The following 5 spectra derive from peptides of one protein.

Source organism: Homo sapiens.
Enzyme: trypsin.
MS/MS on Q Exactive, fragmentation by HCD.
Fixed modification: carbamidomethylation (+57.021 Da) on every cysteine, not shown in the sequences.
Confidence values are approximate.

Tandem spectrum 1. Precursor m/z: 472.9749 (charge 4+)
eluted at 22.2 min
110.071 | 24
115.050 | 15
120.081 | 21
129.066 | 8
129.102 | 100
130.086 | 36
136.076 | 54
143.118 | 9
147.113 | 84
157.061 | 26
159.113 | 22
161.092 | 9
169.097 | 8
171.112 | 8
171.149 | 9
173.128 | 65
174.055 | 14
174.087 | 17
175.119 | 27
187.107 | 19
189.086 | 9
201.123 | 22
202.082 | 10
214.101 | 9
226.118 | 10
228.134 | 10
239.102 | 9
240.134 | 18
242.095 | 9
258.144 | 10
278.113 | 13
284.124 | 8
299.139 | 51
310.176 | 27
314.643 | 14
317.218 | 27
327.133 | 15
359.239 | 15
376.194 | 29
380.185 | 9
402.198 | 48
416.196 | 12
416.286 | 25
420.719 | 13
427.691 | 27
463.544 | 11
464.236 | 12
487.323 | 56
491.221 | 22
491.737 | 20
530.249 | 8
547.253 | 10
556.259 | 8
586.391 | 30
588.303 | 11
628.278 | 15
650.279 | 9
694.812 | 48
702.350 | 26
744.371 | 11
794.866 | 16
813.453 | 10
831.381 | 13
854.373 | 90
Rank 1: NSVSLSW(kyn)EKPEHDGGSR [fairly confident, 90%]
Assignments: 175.119 = y1; 376.194 = y4; 491.221 = y5; 628.278 = y6; 314.643 = y6++; 854.373 = y8; 427.691 = y8++; 491.737 = y9++; 556.259 = y10++; 694.812 = y12++; 463.544 = y12+++; 794.866 = y14++; 530.249 = y14+++; 202.082 = b2; 588.303 = b6; 547.253 = y10-H2O++; 284.124 = b3-NH3; 174.087 = a2; 110.071 = imm H

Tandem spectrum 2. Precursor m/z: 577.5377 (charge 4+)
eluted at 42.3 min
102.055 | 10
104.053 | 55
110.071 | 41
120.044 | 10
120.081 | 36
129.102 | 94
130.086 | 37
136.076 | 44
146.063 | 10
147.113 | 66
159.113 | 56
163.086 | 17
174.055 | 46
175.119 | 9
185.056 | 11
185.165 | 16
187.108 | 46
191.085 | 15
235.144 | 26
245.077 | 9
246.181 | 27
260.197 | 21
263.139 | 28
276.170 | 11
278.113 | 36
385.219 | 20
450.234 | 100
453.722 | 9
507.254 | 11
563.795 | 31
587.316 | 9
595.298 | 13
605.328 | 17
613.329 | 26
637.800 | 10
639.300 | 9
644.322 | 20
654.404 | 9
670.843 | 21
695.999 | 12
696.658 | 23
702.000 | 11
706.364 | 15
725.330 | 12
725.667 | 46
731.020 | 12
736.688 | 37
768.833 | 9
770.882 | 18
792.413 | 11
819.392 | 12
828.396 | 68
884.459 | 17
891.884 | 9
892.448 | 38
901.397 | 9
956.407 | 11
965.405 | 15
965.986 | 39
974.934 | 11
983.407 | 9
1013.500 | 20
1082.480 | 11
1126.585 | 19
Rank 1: VSW(kyn)FKDEADVLEDDRTHIK [fairly confident, 90%]
Assignments: 147.113 = y1; 260.197 = y2; 654.404 = y5; 385.219 = y6++; 884.459 = y7; 1013.500 = y8; 507.254 = y8++; 1126.585 = y9; 563.795 = y9++; 613.329 = y10++; 670.843 = y11++; 706.364 = y12++; 770.882 = y13++; 828.396 = y14++; 892.448 = y15++; 595.298 = y15+++; 965.986 = y16++; 644.322 = y16+++; 736.688 = y18+++; 187.108 = b2; 1082.480 = b9; 129.102 = y1-H2O; 130.086 = y1-NH3; 819.392 = y14-H2O++; 639.300 = b11-NH3++; 159.113 = a2; 245.077 = internal DE; 276.170 = internal FK; 278.113 = internal SW(kyn); 102.055 = imm E; 110.071 = imm H; 120.081 = imm F

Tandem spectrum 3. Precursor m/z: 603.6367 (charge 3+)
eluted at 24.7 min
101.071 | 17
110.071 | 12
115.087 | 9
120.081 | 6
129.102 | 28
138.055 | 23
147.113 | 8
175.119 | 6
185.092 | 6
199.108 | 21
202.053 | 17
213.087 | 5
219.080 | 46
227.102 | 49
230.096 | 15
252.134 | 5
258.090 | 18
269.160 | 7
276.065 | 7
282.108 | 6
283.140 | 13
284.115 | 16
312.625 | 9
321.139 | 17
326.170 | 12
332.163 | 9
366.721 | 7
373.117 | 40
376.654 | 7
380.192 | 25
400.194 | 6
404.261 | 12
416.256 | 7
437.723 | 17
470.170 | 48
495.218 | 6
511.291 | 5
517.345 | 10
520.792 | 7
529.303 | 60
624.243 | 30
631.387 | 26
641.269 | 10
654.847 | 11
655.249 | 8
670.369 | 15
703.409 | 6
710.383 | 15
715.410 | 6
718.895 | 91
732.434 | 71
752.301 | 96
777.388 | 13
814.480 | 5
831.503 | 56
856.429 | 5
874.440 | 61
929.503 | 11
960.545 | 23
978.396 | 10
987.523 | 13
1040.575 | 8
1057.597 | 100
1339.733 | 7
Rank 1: PCDPPGQPEVTNITRK [confident, 99%]
Assignments: 147.113 = y1; 404.261 = y3; 517.345 = y4; 631.387 = y5; 732.434 = y6; 366.721 = y6++; 831.503 = y7; 416.256 = y7++; 960.545 = y8; 1057.597 = y9; 529.303 = y9++; 1339.733 = y12; 670.369 = y12++; 718.895 = y13++; 856.429 = y15++; 258.090 = b2; 373.117 = b3; 470.170 = b4; 624.243 = b6; 752.301 = b7; 978.396 = b9; 129.102 = y1-H2O; 715.410 = y6-NH3; 814.480 = y7-NH3; 1040.575 = y9-NH3; 520.792 = y9-NH3++; 710.383 = y13-NH3++; 230.096 = a2; 185.092 = internal DP-CO; 199.108 = internal PE-CO; 213.087 = internal DP; 227.102 = internal PE; 252.134 = internal PPG; 276.065 = internal CD; 283.140 = internal PGQ; 326.170 = internal PEV; 380.192 = internal PPGQ; 101.071 = imm Q

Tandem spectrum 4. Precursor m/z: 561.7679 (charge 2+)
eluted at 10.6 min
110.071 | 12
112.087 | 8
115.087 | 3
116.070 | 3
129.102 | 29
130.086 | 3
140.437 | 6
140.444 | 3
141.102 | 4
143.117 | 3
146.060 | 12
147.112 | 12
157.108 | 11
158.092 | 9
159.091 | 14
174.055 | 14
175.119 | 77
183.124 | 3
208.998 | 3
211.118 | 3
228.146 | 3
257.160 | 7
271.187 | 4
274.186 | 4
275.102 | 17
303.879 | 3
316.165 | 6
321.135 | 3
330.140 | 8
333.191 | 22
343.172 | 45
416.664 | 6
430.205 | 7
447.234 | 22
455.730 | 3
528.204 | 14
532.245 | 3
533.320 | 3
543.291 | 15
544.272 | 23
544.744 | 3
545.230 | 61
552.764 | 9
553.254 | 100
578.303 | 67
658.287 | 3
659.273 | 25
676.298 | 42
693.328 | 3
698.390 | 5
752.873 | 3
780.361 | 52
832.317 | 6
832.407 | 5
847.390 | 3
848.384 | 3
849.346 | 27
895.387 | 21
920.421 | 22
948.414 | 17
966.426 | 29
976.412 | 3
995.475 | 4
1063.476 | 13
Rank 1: RADSDNW(kyn)VR [fairly confident, 90%]
Assignments: 175.119 = y1; 274.186 = y2; 578.303 = y4; 693.328 = y5; 780.361 = y6; 895.387 = y7; 966.426 = y8; 228.146 = b2; 343.172 = b3; 430.205 = b4; 545.230 = b5; 659.273 = b6; 330.140 = b6++; 849.346 = b7; 948.414 = b8; 157.108 = y1-H2O; 158.092 = y1-NH3; 257.160 = y2-NH3; 447.234 = y3-NH3; 676.298 = y5-NH3; 211.118 = b2-NH3; 528.204 = b5-NH3; 321.135 = b6-H2O++; 832.317 = b7-NH3; 416.664 = b7-NH3++; 920.421 = a8; 552.764 = parent-H2O++; 553.254 = parent-NH3++; 112.087 = imm R-NH3; 159.091 = imm W

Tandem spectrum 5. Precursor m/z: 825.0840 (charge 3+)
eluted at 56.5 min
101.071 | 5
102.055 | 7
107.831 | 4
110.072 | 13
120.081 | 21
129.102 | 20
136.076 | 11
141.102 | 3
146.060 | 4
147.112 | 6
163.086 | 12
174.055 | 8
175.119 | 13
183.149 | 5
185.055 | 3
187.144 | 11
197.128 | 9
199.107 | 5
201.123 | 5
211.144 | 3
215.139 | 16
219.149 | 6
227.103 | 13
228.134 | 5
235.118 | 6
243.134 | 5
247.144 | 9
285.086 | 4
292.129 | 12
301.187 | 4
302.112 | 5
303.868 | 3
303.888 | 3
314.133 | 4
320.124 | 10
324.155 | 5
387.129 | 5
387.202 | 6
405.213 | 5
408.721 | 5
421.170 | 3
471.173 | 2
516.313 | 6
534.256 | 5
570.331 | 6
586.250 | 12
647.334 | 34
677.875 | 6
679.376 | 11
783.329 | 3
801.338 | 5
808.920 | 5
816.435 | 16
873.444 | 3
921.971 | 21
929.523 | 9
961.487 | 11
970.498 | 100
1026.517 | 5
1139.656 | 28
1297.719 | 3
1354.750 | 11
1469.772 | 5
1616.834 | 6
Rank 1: LTW(kyn)EPPEFDGGTPILHYVLER [fairly confident, 90%]
Assignments: 175.119 = y1; 516.313 = y4; 679.376 = y5; 816.435 = y6; 408.721 = y6++; 929.523 = y7; 1139.656 = y9; 570.331 = y9++; 1297.719 = y11; 1354.750 = y12; 677.875 = y12++; 1469.772 = y13; 1616.834 = y14; 808.920 = y14++; 873.444 = y15++; 921.971 = y16++; 970.498 = y17++; 215.139 = b2; 405.213 = b3; 534.256 = b4; 961.487 = y17-H2O++; 197.128 = b2-H2O; 387.202 = b3-H2O; 187.144 = a2; 183.149 = internal PI-CO; 199.107 = internal TP; 211.144 = internal PI; 227.103 = internal EP; 243.134 = internal LE; 292.129 = internal TW(kyn); 302.112 = internal W(kyn)E-H2O; 320.124 = internal W(kyn)E; 324.155 = internal EPP; 421.170 = internal TW(kyn)E; 586.250 = internal PPEFD; 102.055 = imm E; 110.072 = imm H; 120.081 = imm F; 136.076 = imm Y

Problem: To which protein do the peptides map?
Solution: Titin (TTN, Q8WZ42).